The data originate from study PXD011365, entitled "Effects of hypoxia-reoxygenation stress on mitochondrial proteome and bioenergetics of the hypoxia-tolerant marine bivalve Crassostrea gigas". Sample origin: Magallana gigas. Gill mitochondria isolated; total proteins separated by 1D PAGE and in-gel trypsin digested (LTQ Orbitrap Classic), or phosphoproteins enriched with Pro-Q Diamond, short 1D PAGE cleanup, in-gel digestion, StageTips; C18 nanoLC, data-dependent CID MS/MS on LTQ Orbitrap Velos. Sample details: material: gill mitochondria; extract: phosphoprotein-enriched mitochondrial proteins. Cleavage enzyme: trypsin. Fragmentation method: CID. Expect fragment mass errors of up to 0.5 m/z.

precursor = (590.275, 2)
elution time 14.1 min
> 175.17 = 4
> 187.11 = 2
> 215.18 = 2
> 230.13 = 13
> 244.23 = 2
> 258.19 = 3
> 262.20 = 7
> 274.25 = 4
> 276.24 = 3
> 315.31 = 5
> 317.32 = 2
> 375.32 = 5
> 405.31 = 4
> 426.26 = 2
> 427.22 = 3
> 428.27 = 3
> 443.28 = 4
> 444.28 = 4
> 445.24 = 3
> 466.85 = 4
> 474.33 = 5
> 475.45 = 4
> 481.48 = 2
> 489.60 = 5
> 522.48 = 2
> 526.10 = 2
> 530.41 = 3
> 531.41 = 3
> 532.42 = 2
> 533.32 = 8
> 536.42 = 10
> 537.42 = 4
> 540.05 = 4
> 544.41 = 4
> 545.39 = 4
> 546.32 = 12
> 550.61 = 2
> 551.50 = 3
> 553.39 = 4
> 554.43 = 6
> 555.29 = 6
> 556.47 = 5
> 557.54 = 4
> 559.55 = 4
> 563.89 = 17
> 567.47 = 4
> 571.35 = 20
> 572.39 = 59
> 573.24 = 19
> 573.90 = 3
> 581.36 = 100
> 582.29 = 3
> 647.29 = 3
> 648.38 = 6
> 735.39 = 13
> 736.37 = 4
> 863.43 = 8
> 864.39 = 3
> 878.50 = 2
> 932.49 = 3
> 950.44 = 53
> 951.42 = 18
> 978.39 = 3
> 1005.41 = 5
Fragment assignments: 175.17 y(1) +R | 274.25 y(2) +V | 405.31 y(3) +M | 533.32 y(4) +Q | 648.38 y(5) +D | 735.39 y(6) +S | 863.43 y(7) +Q | 950.44 y(8) +S | 230.13 b(2) +TQ | 445.24 b(4) +SQ | 647.29 b(6) +SD | 1005.41 b(9) +QMV | 932.49 y(8)-H2O | 427.22 b(4)-H2O | 428.27 b(4)-NH3 | 581.36 prec-H2O^2+ | 736.37 y(6) isotope | 864.39 y(7) isotope | 951.42 y(8) isotope
Possible sequences:
1) TQSQSDQMVR (prob. 99%)
Modifications: none
Elemental formula: C45H78N16O19S
Calculated monoisotopic mass: 1178.5350 Da
Intensity explained: 48%
Residues whose order the peaks leave open: T1-Q2